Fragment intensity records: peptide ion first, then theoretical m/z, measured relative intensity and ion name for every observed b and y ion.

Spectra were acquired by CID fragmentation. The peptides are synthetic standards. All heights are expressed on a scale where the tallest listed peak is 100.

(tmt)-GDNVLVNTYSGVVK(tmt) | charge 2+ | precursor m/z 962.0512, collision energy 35
287.192 2 b1
376.276 51 y1
402.219 48 b2
475.344 38 y2
491.792 2 y7²⁺
516.262 42 b3
574.413 8 y3
598.348 1 y9²⁺
615.330 60 b4
631.434 22 y4
718.466 48 y5
728.414 93 b5
761.446 1 y12²⁺
827.482 80 b6
881.529 29 y6
941.525 29 b7
982.577 27 y7
1042.573 17 b8
1096.620 100 y8
1195.688 50 y9
1205.636 24 b9
1292.668 15 b10
1308.772 42 y10
1349.690 11 b11
1407.841 4 y11
1448.758 26 b12
1521.884 36 y12
1547.827 32 b13
1636.911 3 y13

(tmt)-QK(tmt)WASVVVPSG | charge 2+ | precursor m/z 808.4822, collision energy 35
260.124 2 y3
530.321 4 b5²⁺
579.855 16 b6²⁺
629.871 56 y10²⁺
678.924 100 b8²⁺
715.487 1 b2
727.450 2 b9²⁺
770.966 3 b10²⁺
972.603 1 b4
1158.703 2 b6
1257.772 3 b7
1356.840 11 b8

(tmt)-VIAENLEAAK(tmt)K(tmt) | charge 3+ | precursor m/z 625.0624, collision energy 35
329.239 24 b1
367.270 7 y2²⁺
376.276 21 y1
402.789 12 y3²⁺
438.308 55 y4²⁺
442.323 18 b2
502.829 14 y5²⁺
513.360 11 b3
559.371 12 y6²⁺
616.392 18 y7²⁺
642.402 15 b4
680.914 15 y8²⁺
716.432 47 y9²⁺
733.534 10 y2
749.456 29 b10²⁺
756.445 20 b5
772.974 100 y10²⁺
804.571 11 y3
869.529 10 b6
875.608 13 y4
998.572 16 b7
1004.650 6 y5
1069.609 4 b8
1140.646 4 b9
1360.820 1 y8

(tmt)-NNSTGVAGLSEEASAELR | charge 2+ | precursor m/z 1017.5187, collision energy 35
288.203 12 y2
344.213 14 b1
417.246 6 y3
458.256 14 b2
488.283 4 y4
545.288 18 b3
575.315 13 y5
646.336 76 b4
703.357 44 b5
745.378 1 y15²⁺
775.394 48 y7
788.894 1 y16²⁺
802.426 79 b6
845.916 5 y17²⁺
873.463 63 b7
904.437 14 y8
930.484 40 b8
991.469 58 y9
1043.568 40 b9
1104.553 15 y10
1130.600 15 b10
1161.575 76 y11
1232.612 100 y12
1259.643 23 b11
1331.680 14 y13
1388.686 74 b12
1459.723 16 b13
1489.749 25 y15
1546.755 8 b14
1576.781 20 y16
1617.792 6 b15
1690.824 14 y17
1746.834 33 b16
1859.918 13 b17